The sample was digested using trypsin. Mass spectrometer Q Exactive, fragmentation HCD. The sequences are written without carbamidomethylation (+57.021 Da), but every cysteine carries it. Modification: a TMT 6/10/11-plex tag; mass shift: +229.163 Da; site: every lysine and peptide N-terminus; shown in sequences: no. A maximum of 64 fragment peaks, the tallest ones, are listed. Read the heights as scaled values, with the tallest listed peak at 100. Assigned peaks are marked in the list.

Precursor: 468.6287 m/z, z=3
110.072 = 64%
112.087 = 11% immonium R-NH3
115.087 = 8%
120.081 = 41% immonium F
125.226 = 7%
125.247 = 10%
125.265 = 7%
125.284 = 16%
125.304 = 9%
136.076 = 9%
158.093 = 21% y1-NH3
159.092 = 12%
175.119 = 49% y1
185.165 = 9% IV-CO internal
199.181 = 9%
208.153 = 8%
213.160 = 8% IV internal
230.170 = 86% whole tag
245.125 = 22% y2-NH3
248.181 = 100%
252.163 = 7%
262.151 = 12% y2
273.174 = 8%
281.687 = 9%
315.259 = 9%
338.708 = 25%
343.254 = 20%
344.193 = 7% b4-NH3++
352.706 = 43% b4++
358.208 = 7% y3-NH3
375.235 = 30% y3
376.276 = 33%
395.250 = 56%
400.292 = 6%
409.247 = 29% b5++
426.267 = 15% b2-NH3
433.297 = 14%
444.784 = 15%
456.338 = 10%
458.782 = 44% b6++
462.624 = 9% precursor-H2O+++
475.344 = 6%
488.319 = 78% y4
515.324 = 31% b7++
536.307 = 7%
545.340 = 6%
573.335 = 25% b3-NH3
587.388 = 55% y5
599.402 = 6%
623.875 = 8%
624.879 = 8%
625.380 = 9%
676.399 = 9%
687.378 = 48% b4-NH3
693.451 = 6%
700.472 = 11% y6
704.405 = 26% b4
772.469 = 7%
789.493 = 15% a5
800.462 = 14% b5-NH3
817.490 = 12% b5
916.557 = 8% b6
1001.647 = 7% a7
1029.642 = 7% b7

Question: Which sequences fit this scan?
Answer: RGFNIVLISR, probability 99%

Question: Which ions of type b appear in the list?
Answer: b4, b5, b6 and b7.

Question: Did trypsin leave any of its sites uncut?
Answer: 1 (after R1).

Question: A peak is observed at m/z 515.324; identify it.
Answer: At m/z 515.324: b7++, corresponding to the first 7 residues (RGFNIVL), charge 2+.

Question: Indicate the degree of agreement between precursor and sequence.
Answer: Compared with the calculated m/z (468.6277), the error amounts to +2.2 ppm.